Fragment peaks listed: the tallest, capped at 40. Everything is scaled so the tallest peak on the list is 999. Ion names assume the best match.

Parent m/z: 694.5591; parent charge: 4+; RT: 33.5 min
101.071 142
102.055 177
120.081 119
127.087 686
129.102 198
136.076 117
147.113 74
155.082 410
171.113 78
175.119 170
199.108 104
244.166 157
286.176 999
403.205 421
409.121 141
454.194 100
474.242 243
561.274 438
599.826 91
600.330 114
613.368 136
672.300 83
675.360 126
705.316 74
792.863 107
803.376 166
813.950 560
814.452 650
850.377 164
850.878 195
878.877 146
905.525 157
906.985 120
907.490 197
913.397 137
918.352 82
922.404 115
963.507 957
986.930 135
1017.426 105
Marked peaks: 101.071 -> Imm-Q, 102.055 -> Imm-E, 120.081 -> Imm-F, 175.119 -> y1, 403.205 -> y4, 474.242 -> y5, 561.274 -> y6, 672.300 -> y7-NH3, 792.863 -> b13++, 803.376 -> y9, 850.377 -> b14++, 850.878 -> b14++ isotope, 913.397 -> b16-H2O++, 922.404 -> b16++, 986.930 -> b17++
Best hit: N[Deamidated]DRWQEPERPAGFDGSEGGQSAGGNR
Certainty: medium, 80%
Other possibilities: NDRWQ[Deamidated]EPERPAGFDGSEGGQSAGGNR (very low, 5%)
The doubt is over which residue is modified.
Precursor neutral mass: 2774.207 Da

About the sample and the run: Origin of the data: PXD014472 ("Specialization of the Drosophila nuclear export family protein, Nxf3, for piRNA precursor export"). Species of origin: Drosophila melanogaster. Sample details: strain: w1118; material: ovary; genotype: wild type (control); time: 3-5 days old; treatment: Nxf3 immunoprecipitation; extract: anti-Nxf3 immunoprecipitate, on-bead trypsin digest. For digestion, trypsin was used. Mass spectrometer Q Exactive HF, fragmentation HCD.